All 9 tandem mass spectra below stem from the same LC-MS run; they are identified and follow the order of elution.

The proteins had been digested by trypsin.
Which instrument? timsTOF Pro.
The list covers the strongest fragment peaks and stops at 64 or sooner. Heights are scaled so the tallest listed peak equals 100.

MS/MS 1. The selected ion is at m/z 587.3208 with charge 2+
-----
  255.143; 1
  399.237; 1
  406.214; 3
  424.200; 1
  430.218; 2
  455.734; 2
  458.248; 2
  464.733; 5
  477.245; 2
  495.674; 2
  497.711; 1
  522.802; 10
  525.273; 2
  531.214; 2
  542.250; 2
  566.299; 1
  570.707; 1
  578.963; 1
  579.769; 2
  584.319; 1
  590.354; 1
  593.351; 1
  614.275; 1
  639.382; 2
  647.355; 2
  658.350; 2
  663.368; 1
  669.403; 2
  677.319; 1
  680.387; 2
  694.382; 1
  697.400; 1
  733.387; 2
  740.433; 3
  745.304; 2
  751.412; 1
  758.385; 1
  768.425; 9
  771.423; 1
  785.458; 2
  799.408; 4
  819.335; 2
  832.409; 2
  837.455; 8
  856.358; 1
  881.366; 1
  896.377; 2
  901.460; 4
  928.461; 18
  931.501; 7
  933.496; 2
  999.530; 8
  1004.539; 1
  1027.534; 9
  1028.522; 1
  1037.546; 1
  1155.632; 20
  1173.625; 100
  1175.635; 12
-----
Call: EIRQGIAC[+57.0215]VK (confident)
Bonds covered: 9 of 9
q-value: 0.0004
Interpreted peaks:
399.237	b3
406.214	y3
455.734	b8-18(2+)
464.733	b8(2+)
477.245	y4
522.802	y9(2+)
566.299	b5-18
584.319	b5
647.355	y6
669.403	a6
697.400	b6
751.412	b7-17
758.385	y7-17
768.425	b7
928.461	b8
931.501	y8
1027.534	b9

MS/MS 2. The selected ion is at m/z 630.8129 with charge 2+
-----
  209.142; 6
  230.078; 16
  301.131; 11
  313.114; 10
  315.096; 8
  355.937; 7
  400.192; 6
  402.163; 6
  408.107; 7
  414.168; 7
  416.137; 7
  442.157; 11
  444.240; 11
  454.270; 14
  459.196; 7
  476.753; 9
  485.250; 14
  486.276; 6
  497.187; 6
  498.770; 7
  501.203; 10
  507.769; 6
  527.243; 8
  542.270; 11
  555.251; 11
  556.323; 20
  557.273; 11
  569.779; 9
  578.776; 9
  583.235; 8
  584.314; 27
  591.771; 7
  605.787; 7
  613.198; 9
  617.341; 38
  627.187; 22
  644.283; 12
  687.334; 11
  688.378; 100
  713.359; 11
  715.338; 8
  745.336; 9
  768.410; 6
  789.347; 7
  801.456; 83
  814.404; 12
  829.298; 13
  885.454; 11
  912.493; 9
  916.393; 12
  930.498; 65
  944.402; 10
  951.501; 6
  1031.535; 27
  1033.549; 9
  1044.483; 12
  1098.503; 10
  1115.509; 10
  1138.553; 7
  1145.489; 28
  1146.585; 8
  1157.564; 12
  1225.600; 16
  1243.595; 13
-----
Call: NDTELAYHVAK (confident)
Bonds covered: 8 of 10
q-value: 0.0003
Interpreted peaks:
230.078	b2
313.114	b3-18
400.192	int(YHV)
442.157	b4-18
454.270	y4
485.250	int(LAYH)
507.769	y9-17(2+)
555.251	b5-18
617.341	y5
644.283	b6
688.378	y6
789.347	b7-18
801.456	y7
912.493	y8-18
930.498	y8
944.402	b8
1031.535	y9
1146.585	y10

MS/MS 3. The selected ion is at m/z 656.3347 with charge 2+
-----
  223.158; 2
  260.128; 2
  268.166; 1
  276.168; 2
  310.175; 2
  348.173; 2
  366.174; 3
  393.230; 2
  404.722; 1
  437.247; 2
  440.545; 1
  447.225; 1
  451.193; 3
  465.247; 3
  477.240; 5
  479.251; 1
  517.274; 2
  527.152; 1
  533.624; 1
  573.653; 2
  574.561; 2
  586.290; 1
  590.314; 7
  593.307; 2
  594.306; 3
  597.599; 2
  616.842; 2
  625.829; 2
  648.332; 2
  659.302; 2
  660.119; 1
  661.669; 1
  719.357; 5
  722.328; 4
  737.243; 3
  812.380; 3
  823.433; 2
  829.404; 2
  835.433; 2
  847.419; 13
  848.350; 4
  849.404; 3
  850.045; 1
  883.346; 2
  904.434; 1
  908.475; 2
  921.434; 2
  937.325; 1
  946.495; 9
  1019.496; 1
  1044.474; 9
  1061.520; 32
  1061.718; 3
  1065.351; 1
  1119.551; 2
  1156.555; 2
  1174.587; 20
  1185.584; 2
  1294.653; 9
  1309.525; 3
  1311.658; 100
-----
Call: HIDVQEISNTR (confident)
Bonds covered: 8 of 10
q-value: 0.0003
Interpreted peaks:
223.158	a2
276.168	y2
348.173	b3-18
366.174	b3
437.247	a4
465.247	b4
477.240	y4
590.314	y5
593.307	b5
719.357	y6
829.404	y7-18
835.433	b7
847.419	y7
946.495	y8
1019.496	b9-17
1061.520	y9
1119.551	b10-18
1174.587	y10
1311.658	prec

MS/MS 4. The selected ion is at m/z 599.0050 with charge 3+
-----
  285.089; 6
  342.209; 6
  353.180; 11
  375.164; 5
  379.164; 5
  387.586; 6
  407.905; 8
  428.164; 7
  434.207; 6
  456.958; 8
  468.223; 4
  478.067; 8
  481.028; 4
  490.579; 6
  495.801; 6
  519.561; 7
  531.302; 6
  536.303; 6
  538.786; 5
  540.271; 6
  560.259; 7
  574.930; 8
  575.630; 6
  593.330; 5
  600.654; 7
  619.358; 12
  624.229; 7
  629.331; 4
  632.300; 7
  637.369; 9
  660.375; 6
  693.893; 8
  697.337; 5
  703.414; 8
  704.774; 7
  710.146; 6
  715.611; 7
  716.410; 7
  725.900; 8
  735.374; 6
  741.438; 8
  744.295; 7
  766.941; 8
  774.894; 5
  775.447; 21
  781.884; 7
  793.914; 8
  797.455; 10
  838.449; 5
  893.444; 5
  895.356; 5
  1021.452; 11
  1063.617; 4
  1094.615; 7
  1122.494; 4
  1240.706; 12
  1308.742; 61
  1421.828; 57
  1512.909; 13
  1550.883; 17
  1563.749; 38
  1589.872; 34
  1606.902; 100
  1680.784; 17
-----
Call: STGQLAQTHLLSQVRR (fairly confident)
Bonds covered: 5 of 15
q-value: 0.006
Interpreted peaks:
495.801	y8-18(2+)
540.271	b6-18
593.330	prec-17(3+)
619.358	y10(2+)
741.438	y6-17
766.941	y13-17(2+)
775.447	y13(2+)
1308.742	y11
1421.828	y12
1589.872	y14-17
1606.902	y14

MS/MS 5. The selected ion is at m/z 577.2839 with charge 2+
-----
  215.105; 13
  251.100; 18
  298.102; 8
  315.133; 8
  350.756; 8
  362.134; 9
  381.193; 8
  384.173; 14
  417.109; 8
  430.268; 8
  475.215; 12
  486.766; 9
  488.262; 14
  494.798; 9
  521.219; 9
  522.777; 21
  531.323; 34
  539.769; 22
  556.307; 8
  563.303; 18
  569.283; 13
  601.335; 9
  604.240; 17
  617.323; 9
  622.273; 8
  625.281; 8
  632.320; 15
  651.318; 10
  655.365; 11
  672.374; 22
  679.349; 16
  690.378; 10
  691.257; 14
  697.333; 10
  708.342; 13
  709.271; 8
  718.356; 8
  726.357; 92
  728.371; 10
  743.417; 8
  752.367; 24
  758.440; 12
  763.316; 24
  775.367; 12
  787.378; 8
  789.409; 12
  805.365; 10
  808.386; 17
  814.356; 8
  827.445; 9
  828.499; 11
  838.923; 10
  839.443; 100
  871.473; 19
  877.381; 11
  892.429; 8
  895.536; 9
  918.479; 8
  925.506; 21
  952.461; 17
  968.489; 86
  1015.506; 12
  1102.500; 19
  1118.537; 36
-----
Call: GQEIYDTISK (fairly confident)
Bonds covered: 4 of 9
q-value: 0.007
Interpreted peaks:
298.102	b3-17
315.133	b3
430.268	y4-18
521.219	int(EIYD)
539.769	y9-18(2+)
563.303	y5
726.357	y6
839.443	y7
968.489	y8

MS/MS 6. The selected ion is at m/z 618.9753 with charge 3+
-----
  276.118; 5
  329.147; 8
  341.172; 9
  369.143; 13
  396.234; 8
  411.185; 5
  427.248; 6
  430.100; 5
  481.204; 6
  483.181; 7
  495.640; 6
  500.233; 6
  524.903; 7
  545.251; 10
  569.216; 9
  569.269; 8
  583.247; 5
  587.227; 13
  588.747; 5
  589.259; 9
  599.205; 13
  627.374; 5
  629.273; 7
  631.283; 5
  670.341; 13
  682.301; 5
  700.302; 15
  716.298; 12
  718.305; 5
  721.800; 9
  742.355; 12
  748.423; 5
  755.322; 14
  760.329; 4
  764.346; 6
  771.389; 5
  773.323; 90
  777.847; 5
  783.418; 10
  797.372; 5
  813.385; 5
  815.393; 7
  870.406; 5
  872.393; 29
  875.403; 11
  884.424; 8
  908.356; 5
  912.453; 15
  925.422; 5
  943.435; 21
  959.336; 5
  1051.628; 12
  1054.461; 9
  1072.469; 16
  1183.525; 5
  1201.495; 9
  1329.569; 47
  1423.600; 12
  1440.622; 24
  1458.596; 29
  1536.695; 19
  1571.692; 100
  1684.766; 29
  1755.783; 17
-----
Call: VAIIEEQEAVGGNC[+57.0215]THK (confident)
Bonds covered: 11 of 16
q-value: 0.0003
Interpreted peaks:
427.248	int(AIIE)
545.251	y4
716.298	y6
755.322	y7-18
773.323	y7
777.847	y14-17(2+)
783.418	b7
872.393	y8
912.453	b8
925.422	y9-18
943.435	y9
1054.461	y10-18
1072.469	y10
1183.525	y11-17
1329.569	y12
1440.622	y13-18
1458.596	y13
1571.692	y14
1684.766	y15
1755.783	y16

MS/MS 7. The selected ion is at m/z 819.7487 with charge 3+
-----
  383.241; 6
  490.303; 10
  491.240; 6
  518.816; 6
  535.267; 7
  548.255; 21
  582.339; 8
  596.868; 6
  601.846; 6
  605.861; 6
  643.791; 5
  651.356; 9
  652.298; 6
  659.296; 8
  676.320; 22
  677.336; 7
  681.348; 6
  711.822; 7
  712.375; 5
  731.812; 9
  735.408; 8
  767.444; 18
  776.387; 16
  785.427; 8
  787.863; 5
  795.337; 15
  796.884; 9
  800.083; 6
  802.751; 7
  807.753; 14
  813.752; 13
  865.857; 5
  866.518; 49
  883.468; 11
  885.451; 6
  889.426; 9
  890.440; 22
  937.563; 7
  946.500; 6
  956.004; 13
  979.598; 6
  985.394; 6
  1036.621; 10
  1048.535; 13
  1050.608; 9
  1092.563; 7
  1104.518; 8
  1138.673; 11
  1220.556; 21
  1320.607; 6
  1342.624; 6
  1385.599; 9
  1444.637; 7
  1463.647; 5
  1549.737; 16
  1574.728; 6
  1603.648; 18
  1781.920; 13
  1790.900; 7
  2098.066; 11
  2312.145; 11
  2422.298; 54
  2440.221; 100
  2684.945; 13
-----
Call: LRQGALAGVLGTTDNTNVQGESQK (fairly confident)
Bonds covered: 11 of 23
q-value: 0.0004
Interpreted peaks:
490.303	b10(2+)
491.240	y4
518.816	b11(2+)
548.255	y5
652.298	y12-17(2+)
659.296	y6-17
676.320	y6
767.444	b8
787.863	y15-17(2+)
813.752	prec-18(3+)
866.518	b9
889.426	y8
946.500	b19-18(2+)
979.598	b10
1036.621	b11
1048.535	b21(2+)
1104.518	y10
1320.607	y12
1574.728	y15-17
1781.920	b18

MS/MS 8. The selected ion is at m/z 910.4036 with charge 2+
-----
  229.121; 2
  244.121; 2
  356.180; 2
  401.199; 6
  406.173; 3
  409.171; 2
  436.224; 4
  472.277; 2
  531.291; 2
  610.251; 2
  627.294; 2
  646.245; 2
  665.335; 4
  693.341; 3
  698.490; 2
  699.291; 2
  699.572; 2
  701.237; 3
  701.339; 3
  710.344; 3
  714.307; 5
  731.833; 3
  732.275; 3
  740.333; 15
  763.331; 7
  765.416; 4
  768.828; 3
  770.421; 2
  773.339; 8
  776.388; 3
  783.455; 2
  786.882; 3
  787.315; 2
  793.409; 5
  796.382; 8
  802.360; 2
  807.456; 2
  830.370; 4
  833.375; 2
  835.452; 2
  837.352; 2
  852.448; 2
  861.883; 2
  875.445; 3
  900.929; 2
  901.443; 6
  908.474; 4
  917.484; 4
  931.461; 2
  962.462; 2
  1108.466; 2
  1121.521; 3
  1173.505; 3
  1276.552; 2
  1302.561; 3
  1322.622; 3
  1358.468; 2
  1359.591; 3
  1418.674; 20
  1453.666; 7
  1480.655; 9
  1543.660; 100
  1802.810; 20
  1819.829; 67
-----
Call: YIPSGEQM[+15.9949]AIYDAAM[+15.9949]K (fairly confident)
Bonds covered: 6 of 15
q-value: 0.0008
Interpreted peaks:
436.224	y4
646.245	int(PSGEQM[+15.9949])
714.307	y6
763.331	y14-18(2+)
1173.505	y10
1302.561	y11
1359.591	y12
1543.660	y14

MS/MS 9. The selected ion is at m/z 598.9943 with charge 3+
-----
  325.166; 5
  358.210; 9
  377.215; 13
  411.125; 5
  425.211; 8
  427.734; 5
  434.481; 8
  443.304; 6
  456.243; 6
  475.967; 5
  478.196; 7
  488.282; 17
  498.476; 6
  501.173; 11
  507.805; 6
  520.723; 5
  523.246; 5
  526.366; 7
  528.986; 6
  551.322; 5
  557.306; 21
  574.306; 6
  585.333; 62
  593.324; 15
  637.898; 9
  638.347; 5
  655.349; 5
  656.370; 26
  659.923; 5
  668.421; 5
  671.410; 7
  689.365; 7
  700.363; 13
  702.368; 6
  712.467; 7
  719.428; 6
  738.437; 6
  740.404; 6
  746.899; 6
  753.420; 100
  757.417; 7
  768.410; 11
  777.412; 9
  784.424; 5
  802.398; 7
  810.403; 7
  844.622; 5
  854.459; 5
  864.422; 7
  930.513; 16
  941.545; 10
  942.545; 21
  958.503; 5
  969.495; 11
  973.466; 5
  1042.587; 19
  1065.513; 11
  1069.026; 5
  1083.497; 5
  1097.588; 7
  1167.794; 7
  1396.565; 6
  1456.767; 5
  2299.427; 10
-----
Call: IKPFLINDTPAPAIER (fairly confident)
Bonds covered: 10 of 15
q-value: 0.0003
Interpreted peaks:
358.210	int(PFL)
377.215	y7(2+)
427.734	y8(2+)
456.243	int(LIND)
488.282	y4
585.333	y5
593.324	prec-17(3+)
638.347	y6-18
655.349	y12(2+)
656.370	y6
700.363	int(PFLIND)
712.467	b6
753.420	y7
768.410	y14-18(2+)
777.412	y14(2+)
854.459	y8
941.545	b8
969.495	y9
1042.587	b9
1065.513	y10-18
1456.767	y13